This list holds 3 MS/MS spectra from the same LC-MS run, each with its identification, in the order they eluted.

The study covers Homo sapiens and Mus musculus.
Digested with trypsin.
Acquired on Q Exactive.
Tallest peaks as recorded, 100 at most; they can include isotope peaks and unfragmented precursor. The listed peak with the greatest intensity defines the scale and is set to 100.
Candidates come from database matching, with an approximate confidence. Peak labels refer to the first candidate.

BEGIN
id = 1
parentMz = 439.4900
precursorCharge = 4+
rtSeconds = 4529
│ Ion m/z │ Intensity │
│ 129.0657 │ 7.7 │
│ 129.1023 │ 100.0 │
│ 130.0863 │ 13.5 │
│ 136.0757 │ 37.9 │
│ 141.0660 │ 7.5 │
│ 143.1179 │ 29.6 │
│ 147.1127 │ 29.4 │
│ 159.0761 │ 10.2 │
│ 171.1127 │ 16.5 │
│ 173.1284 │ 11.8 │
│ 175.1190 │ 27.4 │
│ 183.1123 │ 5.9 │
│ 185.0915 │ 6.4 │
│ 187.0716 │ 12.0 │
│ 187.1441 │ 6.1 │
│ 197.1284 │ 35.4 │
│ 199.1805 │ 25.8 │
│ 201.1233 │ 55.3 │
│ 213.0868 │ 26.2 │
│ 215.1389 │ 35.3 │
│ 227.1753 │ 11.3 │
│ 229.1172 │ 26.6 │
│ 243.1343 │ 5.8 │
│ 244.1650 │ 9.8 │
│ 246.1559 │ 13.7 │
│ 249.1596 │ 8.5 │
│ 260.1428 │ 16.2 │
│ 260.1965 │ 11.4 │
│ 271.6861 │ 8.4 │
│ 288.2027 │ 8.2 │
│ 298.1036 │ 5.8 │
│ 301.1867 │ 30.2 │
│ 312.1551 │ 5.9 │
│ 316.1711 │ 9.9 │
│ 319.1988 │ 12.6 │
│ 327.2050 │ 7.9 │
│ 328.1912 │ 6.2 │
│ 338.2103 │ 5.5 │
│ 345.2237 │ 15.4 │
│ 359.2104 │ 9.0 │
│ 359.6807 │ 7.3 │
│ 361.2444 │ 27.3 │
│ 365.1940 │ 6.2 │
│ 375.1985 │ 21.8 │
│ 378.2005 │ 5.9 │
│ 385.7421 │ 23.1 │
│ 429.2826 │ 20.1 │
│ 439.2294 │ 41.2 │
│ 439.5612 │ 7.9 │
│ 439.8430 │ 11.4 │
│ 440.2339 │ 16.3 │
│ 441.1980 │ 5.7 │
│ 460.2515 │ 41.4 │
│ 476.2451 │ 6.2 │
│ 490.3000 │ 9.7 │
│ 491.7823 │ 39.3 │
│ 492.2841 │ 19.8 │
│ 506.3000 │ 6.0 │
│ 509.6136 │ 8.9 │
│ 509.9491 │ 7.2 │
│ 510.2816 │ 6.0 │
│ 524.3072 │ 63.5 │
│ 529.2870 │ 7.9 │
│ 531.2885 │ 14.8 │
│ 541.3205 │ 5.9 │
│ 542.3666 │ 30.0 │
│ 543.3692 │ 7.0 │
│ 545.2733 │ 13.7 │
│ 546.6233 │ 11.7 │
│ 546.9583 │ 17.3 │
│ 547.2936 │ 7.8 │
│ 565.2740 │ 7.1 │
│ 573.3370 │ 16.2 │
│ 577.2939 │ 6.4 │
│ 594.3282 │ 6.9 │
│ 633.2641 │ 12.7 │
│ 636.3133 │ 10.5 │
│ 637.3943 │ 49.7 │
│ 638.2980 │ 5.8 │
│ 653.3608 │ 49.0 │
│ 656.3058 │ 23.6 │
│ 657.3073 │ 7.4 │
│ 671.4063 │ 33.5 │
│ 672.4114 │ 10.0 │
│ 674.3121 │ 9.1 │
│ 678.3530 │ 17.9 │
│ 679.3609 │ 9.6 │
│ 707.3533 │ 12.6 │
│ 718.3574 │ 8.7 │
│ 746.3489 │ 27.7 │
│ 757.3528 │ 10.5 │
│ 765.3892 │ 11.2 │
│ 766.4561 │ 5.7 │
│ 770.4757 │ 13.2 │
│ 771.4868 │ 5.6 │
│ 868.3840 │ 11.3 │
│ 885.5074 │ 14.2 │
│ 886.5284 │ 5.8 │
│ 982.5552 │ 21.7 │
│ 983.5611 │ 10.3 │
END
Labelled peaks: y1-H2O+ at 129.10, a2+ at 201.12, y9++ at 491.78, y6+ at 671.41, y3+ at 301.19, y5+ at 542.37, y1+ at 147.11, b2+ at 229.12, b6-H2O+ at 656.31, y7++ at 385.74, y9+ at 982.56, y4+ at 429.28, y9++ isotope at 492.28, y8+ at 885.51, y1-NH3+ at 130.09, y7+ at 770.48, y9+ isotope at 983.56, y6+ isotope at 672.41, y2+ at 244.17, b6+ at 674.31, int(MKV) at 359.21, y14+++ at 509.61, y5++ at 271.69, y6-H2O++ at 327.21, b6-H2O+ isotope at 657.31, y14+++ isotope at 509.95, y5+ isotope at 543.37, y9+++ at 328.19, y14+++ 2nd isotope at 510.28, int(VPD) at 312.16, y10++ at 541.32, int(PDVE) at 441.20
Best hit: VEGEMKVPDVEIKGPK
Reliability: high, 99%
Elemental formula: C77H131N19O25S
Calculated monoisotopic mass: 1753.9284 Da
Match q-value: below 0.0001
Observed mass: 1753.931 Da
Stretches of unproven order: V1-E2, G3-K6

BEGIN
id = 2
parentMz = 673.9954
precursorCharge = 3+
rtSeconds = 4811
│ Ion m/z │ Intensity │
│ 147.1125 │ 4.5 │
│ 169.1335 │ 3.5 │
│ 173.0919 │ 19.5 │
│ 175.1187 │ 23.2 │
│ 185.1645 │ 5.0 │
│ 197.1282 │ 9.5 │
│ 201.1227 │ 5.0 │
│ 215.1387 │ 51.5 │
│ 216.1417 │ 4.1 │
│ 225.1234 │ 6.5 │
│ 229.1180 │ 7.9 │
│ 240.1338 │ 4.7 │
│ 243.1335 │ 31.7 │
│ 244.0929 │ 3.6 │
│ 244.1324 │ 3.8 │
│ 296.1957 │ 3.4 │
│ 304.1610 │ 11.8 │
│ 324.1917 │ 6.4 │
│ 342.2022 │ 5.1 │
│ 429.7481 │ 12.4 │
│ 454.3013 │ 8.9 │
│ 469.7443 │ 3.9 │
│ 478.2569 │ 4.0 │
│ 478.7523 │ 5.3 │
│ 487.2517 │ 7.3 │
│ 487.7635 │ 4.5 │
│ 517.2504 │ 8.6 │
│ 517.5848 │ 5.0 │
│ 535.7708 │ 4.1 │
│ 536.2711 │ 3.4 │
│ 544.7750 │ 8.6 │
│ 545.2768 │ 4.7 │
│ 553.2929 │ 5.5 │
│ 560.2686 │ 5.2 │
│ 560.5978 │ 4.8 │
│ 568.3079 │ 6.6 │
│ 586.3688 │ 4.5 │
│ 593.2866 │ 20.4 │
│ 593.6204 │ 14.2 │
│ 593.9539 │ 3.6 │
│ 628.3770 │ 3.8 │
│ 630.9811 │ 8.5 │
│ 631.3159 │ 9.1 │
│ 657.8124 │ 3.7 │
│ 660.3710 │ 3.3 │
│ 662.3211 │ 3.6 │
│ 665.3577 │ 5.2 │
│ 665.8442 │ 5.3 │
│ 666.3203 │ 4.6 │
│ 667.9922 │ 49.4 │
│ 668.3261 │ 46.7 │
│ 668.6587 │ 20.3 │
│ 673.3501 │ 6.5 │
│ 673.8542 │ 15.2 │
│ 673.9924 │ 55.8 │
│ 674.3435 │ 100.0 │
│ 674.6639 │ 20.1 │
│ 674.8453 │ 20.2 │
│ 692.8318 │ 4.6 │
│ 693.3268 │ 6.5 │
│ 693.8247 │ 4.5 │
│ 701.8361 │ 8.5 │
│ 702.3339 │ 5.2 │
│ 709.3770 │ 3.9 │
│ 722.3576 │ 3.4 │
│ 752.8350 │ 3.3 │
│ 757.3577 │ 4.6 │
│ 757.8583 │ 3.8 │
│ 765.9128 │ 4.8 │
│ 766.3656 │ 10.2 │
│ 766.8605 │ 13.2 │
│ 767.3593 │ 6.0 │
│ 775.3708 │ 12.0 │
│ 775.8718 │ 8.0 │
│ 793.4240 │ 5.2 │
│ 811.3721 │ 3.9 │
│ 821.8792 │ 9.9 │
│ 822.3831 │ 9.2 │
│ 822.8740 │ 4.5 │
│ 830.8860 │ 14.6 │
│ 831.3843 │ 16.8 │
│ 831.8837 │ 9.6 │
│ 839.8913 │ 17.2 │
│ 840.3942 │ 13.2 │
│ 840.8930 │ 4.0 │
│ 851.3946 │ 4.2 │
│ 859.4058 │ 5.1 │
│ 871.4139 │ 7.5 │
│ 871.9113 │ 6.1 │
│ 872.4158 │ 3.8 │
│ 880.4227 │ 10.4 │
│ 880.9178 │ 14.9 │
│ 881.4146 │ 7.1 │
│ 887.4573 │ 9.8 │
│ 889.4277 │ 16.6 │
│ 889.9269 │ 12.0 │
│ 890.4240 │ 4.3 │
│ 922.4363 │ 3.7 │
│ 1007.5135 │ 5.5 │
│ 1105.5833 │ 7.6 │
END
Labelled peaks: p+++ at 673.99, a2+ at 215.14, p-H2O+++ at 667.99, p-H2O+++ isotope at 668.33, b2+ at 243.13, y1+ at 175.12, y9-H2O++ at 593.29, p-H2O+++ 2nd isotope at 668.66, y13++ at 839.89, y13-NH3++ at 831.38, y14++ at 889.43, y14-NH3++ at 880.92, y13-H2O++ at 830.89, y12-NH3++ at 766.86, y13++ isotope at 840.39, y6++ at 429.75, y12++ at 775.37, y14++ isotope at 889.93, y2+ at 304.16, y14-H2O++ at 880.42, y12-H2O++ at 766.37, y13-NH3++ isotope at 831.88, y15+++ isotope at 631.32, y8++ at 544.78, y15+++ at 630.98, y11++ at 701.84, y12++ isotope at 775.87, int(VE) at 229.12, y14-NH3++ isotope at 881.41, y11-NH3++ at 693.33, b2-H2O+ at 225.12, b3-H2O+ at 324.19, y12-NH3++ isotope at 767.36, y7-NH3++ at 478.75, y11++ isotope at 702.33, b3+ at 342.20, int(VE-CO) at 201.12, y8++ isotope at 545.28, y11-H2O++ at 692.83, y10++ at 666.32, y11-NH3++ isotope at 693.82, y14++ 2nd isotope at 890.42, a2+ isotope at 216.14, y8-H2O++ at 535.77, y7-H2O++ at 478.26, y13++ 2nd isotope at 840.89, int(QD) at 244.09, y8-H2O++ isotope at 536.27
Best hit: ELVEFAQDDDRLREER
Reliability: high, 99%
Elemental formula: C84H134N26O32
Calculated monoisotopic mass: 2018.9657 Da
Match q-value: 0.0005
Observed mass: 2018.964 Da
Stretches of unproven order: Q7-D8, R11-E14

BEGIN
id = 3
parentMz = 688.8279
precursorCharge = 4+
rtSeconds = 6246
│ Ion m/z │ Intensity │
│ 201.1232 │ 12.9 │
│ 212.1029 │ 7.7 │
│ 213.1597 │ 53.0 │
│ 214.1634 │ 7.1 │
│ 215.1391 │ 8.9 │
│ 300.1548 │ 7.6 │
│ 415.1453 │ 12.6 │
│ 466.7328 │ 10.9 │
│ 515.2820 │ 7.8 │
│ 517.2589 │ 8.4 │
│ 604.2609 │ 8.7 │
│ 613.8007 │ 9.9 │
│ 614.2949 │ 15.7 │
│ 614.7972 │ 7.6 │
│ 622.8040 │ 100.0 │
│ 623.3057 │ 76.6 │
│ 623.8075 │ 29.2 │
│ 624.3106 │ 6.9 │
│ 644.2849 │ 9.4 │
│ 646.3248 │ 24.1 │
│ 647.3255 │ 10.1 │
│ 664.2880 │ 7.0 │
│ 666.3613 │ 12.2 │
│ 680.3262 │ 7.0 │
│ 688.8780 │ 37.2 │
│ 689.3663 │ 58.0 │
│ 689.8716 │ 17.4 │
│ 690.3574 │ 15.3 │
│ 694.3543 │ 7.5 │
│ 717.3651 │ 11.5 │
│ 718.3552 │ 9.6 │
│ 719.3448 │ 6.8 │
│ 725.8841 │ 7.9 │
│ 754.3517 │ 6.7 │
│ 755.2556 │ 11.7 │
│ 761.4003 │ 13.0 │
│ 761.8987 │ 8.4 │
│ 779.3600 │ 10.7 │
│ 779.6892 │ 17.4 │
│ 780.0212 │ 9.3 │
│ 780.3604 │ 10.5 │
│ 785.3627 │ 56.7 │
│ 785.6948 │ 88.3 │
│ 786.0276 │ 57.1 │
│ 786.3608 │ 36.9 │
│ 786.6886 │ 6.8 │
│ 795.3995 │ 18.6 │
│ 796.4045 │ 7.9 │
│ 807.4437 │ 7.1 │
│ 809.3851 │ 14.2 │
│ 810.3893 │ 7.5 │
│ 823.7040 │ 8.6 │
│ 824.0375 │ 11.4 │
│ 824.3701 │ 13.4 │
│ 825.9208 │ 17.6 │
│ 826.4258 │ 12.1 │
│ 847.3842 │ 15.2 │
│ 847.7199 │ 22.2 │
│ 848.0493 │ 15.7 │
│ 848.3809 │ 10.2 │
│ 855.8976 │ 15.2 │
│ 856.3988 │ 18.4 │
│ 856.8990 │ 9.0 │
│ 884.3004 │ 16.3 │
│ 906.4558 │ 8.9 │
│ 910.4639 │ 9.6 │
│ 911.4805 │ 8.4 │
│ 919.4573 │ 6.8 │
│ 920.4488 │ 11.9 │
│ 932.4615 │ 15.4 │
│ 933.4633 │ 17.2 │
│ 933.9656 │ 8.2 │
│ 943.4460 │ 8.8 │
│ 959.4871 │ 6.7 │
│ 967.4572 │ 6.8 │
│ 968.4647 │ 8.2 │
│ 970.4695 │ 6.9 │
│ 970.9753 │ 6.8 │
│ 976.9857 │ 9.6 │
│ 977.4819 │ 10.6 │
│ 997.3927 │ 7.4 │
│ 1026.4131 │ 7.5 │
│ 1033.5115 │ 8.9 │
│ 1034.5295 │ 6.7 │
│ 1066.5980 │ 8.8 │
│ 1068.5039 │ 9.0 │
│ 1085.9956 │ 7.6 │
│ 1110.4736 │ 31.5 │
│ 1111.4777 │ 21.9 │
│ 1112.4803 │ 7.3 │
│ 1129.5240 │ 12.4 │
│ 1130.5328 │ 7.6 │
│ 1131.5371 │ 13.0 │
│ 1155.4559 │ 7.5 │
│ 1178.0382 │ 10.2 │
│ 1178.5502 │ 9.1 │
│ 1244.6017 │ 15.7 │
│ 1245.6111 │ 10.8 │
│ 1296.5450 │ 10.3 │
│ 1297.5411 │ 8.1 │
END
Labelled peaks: y10++ at 622.80, y20+++ isotope at 785.69, y10++ isotope at 623.31, y20+++ 2nd isotope at 786.03, y20+++ at 785.36, b2+ at 213.16, y20+++ 3rd isotope at 786.36, y10++ 2nd isotope at 623.81, y22+++ isotope at 847.72, y6+ at 795.40, y14++ isotope at 856.40, y7+ isotope at 933.46, y10-NH3++ at 614.29, y10+ at 1244.60, y22+++ 2nd isotope at 848.05, y7+ at 932.46, y22+++ at 847.38, y14++ at 855.90, y21+++ 2nd isotope at 824.37, int(DPSD) at 415.15, y5+ at 666.36, y21+++ isotope at 824.04, y7++ at 466.73, y10+ isotope at 1245.61, y22+++ 3rd isotope at 848.38, y10-H2O++ at 613.80, int(PSDDTK) at 644.28, y14++ 2nd isotope at 856.90, y8+ at 1033.51, y21+++ at 823.70, y8++ at 517.26, y6+ isotope at 796.40, int(LAD) at 300.15, y10-NH3++ isotope at 614.80, b2+ isotope at 214.16, y10++ 3rd isotope at 624.31, y16++ at 970.47, y16++ isotope at 970.98
Best hit: VLADPSDDTKGFFDPNTHENLTYR
Reliability: high, 99%
Elemental formula: C121H178N32O42
Calculated monoisotopic mass: 2751.2776 Da
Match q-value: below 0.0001
Observed mass: 2751.282 Da
Stretches of unproven order: V1-L2, P5-D8, T9-K10, G11-D14, P15-N16, N20-R24